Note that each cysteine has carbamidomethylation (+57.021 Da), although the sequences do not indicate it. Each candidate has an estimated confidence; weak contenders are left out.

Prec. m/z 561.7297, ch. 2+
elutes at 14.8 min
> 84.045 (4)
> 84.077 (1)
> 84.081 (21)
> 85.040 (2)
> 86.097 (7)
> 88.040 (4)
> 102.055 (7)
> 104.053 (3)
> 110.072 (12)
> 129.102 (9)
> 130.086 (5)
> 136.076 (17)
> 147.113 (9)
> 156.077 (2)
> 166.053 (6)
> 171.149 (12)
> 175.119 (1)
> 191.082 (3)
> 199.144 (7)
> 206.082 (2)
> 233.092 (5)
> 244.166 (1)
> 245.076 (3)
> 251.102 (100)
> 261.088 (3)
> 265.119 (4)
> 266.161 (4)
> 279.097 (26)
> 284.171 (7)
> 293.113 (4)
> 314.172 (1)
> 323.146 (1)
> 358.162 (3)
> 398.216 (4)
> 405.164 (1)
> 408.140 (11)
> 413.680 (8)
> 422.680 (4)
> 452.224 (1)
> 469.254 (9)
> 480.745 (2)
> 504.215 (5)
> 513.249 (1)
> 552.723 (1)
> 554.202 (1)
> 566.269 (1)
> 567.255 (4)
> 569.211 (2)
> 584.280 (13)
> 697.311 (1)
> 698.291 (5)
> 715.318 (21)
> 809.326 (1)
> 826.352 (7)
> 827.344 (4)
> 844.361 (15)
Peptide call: DYEMN(+0.98)ANHK
How sure: 98%
Other candidates: nothing close
Mods: deamidation on N5
Mass error: +0.1 ppm
Matched intensity: 84%
What each peak is: a2 at 251.102 | b2 at 279.097 | immonium K-NH3 at 84.081 | y6 at 715.318 | immonium Y at 136.076 | y7 at 844.361 | y5 at 584.280 | immonium H at 110.072 | b3 at 408.140 | y1-H2O at 129.102 | y4 at 469.254 | y1 at 147.113 | y7-H2O++ at 413.680 | y2 at 284.171 | immonium E at 102.055 | y7-H2O at 826.352 | y1-NH3 at 130.086 | y6-NH3 at 698.291 | y8++ at 504.215 | immonium E-H2O at 84.045 | internal YE-CO at 265.119 | y3 at 398.216 | y2-H2O at 266.161 | y7++ at 422.680 | internal YE at 293.113 | a1 at 88.040 | y5-NH3 at 567.255 | y6++ at 358.162 | b2-H2O at 261.088 | immonium M at 104.053 | parent-H2O++ at 552.723 | y4-NH3 at 452.224 | internal ANH at 323.146

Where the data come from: The origin of the sample is Homo sapiens. Sample conditions: material: peripheral blood mononuclear cell nuclear extract; treatment: none (nuclear proteome); extract: nuclear extract, FASP digest; method: label-free, SAX fractionation; fraction: SAX pH 6. Peptides were produced with trypsin as the protease. Peptides were fragmented with HCD.